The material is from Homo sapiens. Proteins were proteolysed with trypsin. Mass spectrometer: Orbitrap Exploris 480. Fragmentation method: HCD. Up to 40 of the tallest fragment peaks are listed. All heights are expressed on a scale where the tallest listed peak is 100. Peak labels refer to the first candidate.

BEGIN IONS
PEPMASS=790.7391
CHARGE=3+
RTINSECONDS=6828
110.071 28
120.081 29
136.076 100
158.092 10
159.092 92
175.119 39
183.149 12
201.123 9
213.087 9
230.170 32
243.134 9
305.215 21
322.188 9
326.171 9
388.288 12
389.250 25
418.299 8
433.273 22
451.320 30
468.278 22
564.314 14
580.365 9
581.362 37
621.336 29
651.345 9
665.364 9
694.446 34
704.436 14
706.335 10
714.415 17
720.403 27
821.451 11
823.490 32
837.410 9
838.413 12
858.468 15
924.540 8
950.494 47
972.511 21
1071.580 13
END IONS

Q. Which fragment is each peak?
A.
  175.12 y1 +R
  389.25 y3 +TL
  714.42 y6 +PID
  858.47 y8 +GS
  972.51 y9 +N
  1071.58 y10 +V
  433.27 b1 +[TMTpro]-Q
  564.31 b2 +M
  621.34 b3 +G
  720.40 b4 +V
  821.45 b5 +T
  950.49 b6 +E
  158.09 y1-NH3
  201.12 internal VT
  326.17 internal PID
  136.08 imm(Y)
  159.09 imm(W)
  305.22 whole tag

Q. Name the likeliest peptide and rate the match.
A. [TMTpro]-QMGVTEWYVNGSPIDTLR
Assignment confidence: very high

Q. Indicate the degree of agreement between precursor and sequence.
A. We calculate m/z 790.7410, so the error is -2.3 ppm.

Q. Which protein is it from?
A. Protein Wiz (WIZ, O95785), residues 1068 to 1085.

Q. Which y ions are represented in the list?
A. y1, y3, y6, y8, y9 and y10.